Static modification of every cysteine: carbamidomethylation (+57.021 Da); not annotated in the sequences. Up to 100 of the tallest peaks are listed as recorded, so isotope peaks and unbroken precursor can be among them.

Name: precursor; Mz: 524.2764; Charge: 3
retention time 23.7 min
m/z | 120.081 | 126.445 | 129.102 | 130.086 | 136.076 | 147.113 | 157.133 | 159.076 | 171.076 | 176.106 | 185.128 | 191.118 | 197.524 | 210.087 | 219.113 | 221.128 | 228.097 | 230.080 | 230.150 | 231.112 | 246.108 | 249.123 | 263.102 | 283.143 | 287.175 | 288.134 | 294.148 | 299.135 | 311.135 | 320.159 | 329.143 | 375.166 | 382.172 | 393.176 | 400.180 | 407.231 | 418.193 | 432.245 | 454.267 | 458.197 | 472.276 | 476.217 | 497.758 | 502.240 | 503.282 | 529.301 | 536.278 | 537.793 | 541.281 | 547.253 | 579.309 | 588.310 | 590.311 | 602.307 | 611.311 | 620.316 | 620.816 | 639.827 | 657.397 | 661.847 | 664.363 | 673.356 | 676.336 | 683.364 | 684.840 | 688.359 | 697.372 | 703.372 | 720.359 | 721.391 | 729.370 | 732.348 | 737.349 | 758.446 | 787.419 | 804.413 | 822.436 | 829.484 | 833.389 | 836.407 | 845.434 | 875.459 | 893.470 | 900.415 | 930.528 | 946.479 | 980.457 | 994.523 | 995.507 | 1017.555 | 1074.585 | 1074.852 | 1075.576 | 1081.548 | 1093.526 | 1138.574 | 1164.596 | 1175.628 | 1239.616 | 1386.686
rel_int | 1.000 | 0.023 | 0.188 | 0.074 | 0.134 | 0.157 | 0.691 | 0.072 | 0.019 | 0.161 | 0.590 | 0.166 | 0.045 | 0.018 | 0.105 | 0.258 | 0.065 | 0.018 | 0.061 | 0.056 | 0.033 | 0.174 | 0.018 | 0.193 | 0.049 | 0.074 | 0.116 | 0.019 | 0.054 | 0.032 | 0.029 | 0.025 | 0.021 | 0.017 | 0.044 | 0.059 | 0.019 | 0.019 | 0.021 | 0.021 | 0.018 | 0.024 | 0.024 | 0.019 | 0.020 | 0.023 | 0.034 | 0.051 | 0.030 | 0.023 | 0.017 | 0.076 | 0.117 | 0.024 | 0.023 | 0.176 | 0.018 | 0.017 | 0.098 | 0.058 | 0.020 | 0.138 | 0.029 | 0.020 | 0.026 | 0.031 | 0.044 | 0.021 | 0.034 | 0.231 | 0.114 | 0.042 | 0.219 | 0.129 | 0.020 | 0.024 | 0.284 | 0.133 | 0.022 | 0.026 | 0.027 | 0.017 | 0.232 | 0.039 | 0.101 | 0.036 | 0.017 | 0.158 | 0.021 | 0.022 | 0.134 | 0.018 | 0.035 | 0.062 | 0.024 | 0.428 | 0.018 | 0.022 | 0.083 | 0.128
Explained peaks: 120.081 -> Imm-F, 129.102 -> y1-H2O, 130.086 -> y1-NH3, 147.113 -> y1, 157.133 -> a2, 159.076 -> int. TG, 185.128 -> b2, 191.118 -> int. AF-CO, 219.113 -> int. AF, 221.128 -> int. FT-CO, 228.097 -> int. TGS-H2O, 230.150 -> y2-CH4SO, 231.112 -> int. FT-H2O, 246.108 -> int. TGS, 249.123 -> int. FT, 294.148 -> y2, 320.159 -> int. AFT, 393.176 -> int. FTGS, 407.231 -> y3, 472.276 -> y4-CH4SO, 497.758 -> y9++, 536.278 -> y4, 541.281 -> y10++, 611.311 -> y12-H2O++, 620.316 -> y12++, 620.816 -> y12++ isotope, 657.397 -> y6-CH4SO, 664.363 -> y5, 684.840 -> y13-H2O++, 697.372 -> y14-CH4SO++, 703.372 -> y6-H2O, 720.359 -> y14-H2O++, 721.391 -> y6, 729.370 -> y14++, 822.436 -> y7, 875.459 -> y8-H2O, 893.470 -> y8, 930.528 -> y9-CH4SO, 994.523 -> y9, 1017.555 -> y10-CH4SO, 1074.585 -> y11-CH4SO, 1081.548 -> y10, 1138.574 -> y11, 1164.596 -> b12, 1175.628 -> y12-CH4SO, 1239.616 -> y12, 1386.686 -> y13
First choice: IAFTGSTATGKEIM[Oxidation]K - very strong
Explained intensity: 72%; Bond coverage: 14 of 14; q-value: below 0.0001; Protein match: aldehyde dehydrogenase (NAD(+)) (SMACR_06449, A0A8S8ZH80); Species: Sordaria macrospora; Residues the ladder does not order: none
Looks chimeric with: FYM[Oxidation]SAGVEK, 2+, precursor 524.24. Ions: 432.245 -> y4, 503.282 -> y5, 590.311 -> y6, 737.349 -> y7, 900.415 -> y8

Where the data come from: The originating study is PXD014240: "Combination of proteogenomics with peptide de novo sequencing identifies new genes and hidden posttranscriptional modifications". The sample analysed here came from Sordaria macrospora. The sample: strain: R19027 (wild type); genotype: wild type; genome: PRJNA391581; material: mycelium; time: 7 days; medium: BMM liquid medium; method: trypsin digestion, pH 8. Digested with trypsin.